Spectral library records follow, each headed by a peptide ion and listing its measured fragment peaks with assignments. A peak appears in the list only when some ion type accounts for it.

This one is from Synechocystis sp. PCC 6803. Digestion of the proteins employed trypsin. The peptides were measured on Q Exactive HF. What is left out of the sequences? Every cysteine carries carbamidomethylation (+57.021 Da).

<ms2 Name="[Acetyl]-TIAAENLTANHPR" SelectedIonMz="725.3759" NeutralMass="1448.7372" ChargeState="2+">
<mz>328.186 239.139 695.358 257.149 922.483 272.172 1122.563 399.225 808.441 1051.523 594.310 1193.598 1176.584 409.232 528.265 755.390 1033.518 300.191</mz>
<intensity>100.00 71.33 68.67 60.54 50.71 48.62 48.04 44.92 37.54 35.08 14.21 12.50 10.60 10.43 9.31 9.20 8.38 8.13</intensity>
<ann>"b3" "b2-H2O" "y6" "b2" "y8" "y2" "y10" "b4" "y7" "y9" "y5" "y11" "y11-NH3" "y3" "b5" "b7" "y9-H2O" "a3"</ann>
</ms2>
Chance of being right: 0.99

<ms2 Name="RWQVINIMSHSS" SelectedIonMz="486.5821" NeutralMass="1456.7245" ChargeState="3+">
<mz>570.316 471.246 542.320 797.443 548.214 110.072 683.396 330.141 417.173 775.338 343.188 655.403 236.126 312.130 356.139 758.307 399.164 552.308</mz>
<intensity>100.00 61.87 45.63 29.32 28.88 28.15 21.36 21.26 19.48 16.08 9.75 8.95 8.64 8.60 6.73 5.35 4.91 4.52</intensity>
<ann>"b4" "b3" "a4" "b6" "y5" "Imm-H" "b5" "y3" "y4" "y7" "b2" "a5" "b3(2+)" "y3-H2O" "int(MSH)" "y7-NH3" "y4-H2O" "b4-H2O"</ann>
</ms2>
Chance of being right: 0.99

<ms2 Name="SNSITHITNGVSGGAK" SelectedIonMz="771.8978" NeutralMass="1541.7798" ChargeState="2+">
<mz>790.408 1040.540 903.487 1141.596 147.113 762.892 202.082 419.223 289.114 384.187</mz>
<intensity>100.00 78.99 77.11 74.92 73.41 70.28 59.54 53.81 51.56 48.10</intensity>
<ann>"y9" "y11" "y10" "y12" "y1" "precursor-H2O(2+)" "b2" "y5" "b3" "b4-H2O"</ann>
</ms2>
Chance of being right: 0.99